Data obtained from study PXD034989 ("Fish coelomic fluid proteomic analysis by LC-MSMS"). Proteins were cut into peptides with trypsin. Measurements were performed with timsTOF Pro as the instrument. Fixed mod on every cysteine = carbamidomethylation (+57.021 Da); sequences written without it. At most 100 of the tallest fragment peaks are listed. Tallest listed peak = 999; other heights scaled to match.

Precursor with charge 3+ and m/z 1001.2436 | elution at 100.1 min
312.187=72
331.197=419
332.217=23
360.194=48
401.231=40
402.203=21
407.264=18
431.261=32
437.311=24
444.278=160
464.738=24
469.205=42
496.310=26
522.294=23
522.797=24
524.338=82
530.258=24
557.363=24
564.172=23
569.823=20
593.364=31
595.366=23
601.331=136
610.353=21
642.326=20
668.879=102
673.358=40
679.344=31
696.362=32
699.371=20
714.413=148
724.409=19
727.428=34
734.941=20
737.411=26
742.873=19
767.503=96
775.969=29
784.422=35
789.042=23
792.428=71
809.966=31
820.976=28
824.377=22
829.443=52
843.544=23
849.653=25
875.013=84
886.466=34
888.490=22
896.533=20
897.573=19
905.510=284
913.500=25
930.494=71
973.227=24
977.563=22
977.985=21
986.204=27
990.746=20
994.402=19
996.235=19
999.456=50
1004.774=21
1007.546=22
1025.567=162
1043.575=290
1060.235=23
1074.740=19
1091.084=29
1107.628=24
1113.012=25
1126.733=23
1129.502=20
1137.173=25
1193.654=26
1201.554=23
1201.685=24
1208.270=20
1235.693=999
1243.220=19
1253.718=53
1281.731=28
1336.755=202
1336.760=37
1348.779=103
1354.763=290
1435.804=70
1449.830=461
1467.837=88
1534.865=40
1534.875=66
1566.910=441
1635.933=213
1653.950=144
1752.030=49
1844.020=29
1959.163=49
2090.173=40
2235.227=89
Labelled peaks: {"y3 +PSK": 331.20, "y4 +I": 444.28, "y5 +L": 557.36, "y7 +PL": 767.50, "y10 2+ +ENQ": 569.82, "y11 +P": 1235.69, "y12 +L": 1348.78, "y13 +S": 1435.80, "y14 +V": 1534.88, "y16 2+ +TL": 875.01, "y18 +PL": 1959.16, "b3 +VIM[Oxidation]": 360.19, "b5 +LQ": 601.33, "b6 +L": 714.41, "b7 +D": 829.44, "b8 +T": 930.49, "b9 +L": 1043.58, "b11 +PL": 1253.72, "b12 +T": 1354.76, "b13 +L": 1467.84, "b14 +V": 1566.91, "b15 +S": 1653.95, "b20": 2235.23, "b9-H2O": 1025.57, "b12-H2O": 1336.76, "b13-H2O": 1449.83, "b15-H2O": 1635.93, "b19-NH3": 2090.17, "PLLI internal": 437.31, "PENQ internal": 469.21, "PLTLV internal": 524.34}
Proposed peptide: VIM[Oxidation]LQLDTLPLTLVSLPENQPLLIPSK (0.99)
PTMs: oxidation on M3; Formula: C138H237N31O40S; Monoisotopic mass: 3000.7185 Da; Precursor error: -3.2 ppm; Bonds covered: 17 of 26; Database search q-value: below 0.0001; Protein match: Granulin a (grna, A0A8C9Y2V5); Protein positions: 630-656; Precursor neutral mass: 3000.709 Da